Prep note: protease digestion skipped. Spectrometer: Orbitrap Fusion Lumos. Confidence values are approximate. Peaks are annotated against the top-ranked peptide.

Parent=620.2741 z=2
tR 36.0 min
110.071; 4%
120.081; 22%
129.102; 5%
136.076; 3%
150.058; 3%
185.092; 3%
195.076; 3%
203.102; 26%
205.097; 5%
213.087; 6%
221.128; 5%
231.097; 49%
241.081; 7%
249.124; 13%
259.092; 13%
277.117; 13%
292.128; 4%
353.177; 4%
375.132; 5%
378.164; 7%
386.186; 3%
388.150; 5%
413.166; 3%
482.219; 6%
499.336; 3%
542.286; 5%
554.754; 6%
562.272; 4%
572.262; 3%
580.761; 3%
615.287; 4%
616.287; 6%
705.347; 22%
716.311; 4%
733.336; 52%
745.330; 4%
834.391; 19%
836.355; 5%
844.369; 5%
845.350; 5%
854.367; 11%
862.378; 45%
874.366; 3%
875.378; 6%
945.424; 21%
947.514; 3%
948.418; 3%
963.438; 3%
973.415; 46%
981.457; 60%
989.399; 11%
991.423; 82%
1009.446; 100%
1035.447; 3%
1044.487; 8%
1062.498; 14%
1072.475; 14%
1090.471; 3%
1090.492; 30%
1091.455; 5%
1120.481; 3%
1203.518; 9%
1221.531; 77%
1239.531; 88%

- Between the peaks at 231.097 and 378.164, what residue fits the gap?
  For a gap of 147.067, the match is phenylalanine (F), with residue mass 147.068.

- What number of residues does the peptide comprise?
  Number of residues: 10.

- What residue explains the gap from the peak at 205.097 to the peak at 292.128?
  Peak-to-peak difference 87.031; matches serine (S), residue mass 87.032.

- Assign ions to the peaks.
  205.097 y_1 +W, 292.128 y_2 +S, 562.272 y_4 +NR, 733.336 y_6 +NG, 862.378 y_7 +E, 1009.446 y_8 +F, 231.097 b_2 +TE, 378.164 b_3 +F, 948.418 b_8, 1035.447 b_9 +S, 716.311 y_6-NH3, 844.369 y_7-H2O, 845.350 y_7-NH3, 1120.481 y_9-H2O, 213.087 b_2-H2O, 203.102 a_2, 1239.531 p, 249.124 int. EF-CO, 277.117 int. EF, 120.081 F immonium

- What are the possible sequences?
  * TEFENGNRSW	firm